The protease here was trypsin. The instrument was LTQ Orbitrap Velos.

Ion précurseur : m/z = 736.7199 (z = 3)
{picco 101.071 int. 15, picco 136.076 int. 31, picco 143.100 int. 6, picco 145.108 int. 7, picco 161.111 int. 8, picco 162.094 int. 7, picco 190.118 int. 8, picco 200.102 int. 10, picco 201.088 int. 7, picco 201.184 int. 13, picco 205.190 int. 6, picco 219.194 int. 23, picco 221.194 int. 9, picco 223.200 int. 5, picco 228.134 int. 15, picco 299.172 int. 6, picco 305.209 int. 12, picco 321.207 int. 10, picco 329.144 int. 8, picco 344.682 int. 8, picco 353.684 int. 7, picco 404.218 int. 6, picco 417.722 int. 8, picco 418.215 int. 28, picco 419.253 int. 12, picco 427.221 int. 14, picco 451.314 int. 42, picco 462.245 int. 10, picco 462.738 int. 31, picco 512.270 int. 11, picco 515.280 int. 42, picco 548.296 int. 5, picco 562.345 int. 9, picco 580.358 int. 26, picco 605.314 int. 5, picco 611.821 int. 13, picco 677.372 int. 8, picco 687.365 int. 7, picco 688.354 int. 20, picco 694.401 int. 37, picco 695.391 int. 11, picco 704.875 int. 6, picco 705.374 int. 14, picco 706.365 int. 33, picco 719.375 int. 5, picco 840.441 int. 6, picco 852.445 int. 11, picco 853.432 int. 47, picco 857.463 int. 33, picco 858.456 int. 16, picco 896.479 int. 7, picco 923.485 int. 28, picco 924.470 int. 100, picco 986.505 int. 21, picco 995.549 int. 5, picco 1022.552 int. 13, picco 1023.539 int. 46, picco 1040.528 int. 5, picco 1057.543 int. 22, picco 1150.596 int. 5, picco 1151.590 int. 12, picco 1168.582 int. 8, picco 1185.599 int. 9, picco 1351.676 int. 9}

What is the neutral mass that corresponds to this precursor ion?
2207.138 Da, from (m/z − 1.00728) × 3.

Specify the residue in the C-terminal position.
Lysine, symbol K.

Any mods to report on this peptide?
Yes, the peptide is modified: an iTRAQ 8-plex tag on the N-terminus, deamidation on Q2 and an iTRAQ 8-plex tag on K14.

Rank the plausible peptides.
[iTRAQ8plex]-NQ[Deamidated]GTFAVQAEYNEK[iTRAQ8plex]
Estimated confidence: 0.98

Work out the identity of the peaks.
Q immonium 101.071
Y immonium 136.076
int QA 200.102
int AE 201.088
int VQ 228.134
int AVQ 299.172
tag ion 305.209
int QAE 329.144
b1 419.253
y1 451.314
b2 548.296
y2-18 562.345
y2 580.358
b3 605.314
y3-17 677.372
b4-18 688.354
y3 694.401
b4 706.365
y4-17 840.441
b5 853.432
y4 857.463
a6 896.479
b6 924.470
y5 986.505
b7 1023.539
y6 1057.543
b8 1151.590
y7-17 1168.582
y7 1185.599
b10 1351.676